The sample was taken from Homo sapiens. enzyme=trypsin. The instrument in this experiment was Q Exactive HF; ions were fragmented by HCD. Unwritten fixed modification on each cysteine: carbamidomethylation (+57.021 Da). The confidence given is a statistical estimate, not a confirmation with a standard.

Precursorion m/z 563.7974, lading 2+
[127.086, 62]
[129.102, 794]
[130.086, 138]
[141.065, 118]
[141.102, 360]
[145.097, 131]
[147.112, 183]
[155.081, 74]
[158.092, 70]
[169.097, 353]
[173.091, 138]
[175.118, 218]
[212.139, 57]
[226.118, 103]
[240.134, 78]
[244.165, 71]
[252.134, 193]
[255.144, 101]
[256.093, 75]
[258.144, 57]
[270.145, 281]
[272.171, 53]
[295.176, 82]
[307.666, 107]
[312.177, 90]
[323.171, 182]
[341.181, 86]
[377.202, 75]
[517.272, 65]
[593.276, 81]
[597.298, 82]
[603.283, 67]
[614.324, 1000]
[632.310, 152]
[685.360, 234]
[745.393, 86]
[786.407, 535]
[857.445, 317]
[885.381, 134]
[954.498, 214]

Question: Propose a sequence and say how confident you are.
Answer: ATPATAPGTSPR
Est. probability: 0.99
Runners-up: none close

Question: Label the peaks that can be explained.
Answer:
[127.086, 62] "n/a"
[129.102, 794] "n/a"
[130.086, 138] "n/a"
[141.065, 118] "n/a"
[141.102, 360] "PA-CO internal"
[145.097, 131] "a2"
[147.112, 183] "n/a"
[155.081, 74] "b2-H2O"
[158.092, 70] "y1-NH3"
[169.097, 353] "PA internal"
[173.091, 138] "b2"
[175.118, 218] "y1"
[212.139, 57] "n/a"
[226.118, 103] "APG internal"
[240.134, 78] "n/a"
[244.165, 71] "n/a"
[252.134, 193] "b3-H2O"
[255.144, 101] "y2-NH3"
[256.093, 75] "n/a"
[258.144, 57] "n/a"
[270.145, 281] "b3"
[272.171, 53] "y2"
[295.176, 82] "n/a"
[307.666, 107] "y6++"
[312.177, 90] "n/a"
[323.171, 182] "b4-H2O"
[341.181, 86] "b4"
[377.202, 75] "n/a"
[517.272, 65] "y5"
[593.276, 81] "n/a"
[597.298, 82] "y6-NH3"
[603.283, 67] "n/a"
[614.324, 1000] "y6"
[632.310, 152] "n/a"
[685.360, 234] "y7"
[745.393, 86] "n/a"
[786.407, 535] "y8"
[857.445, 317] "y9"
[885.381, 134] "n/a"
[954.498, 214] "y10"

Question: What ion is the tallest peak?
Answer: At m/z 614.324: y6, corresponding to the last 6 residues (PGTSPR), charge 1+.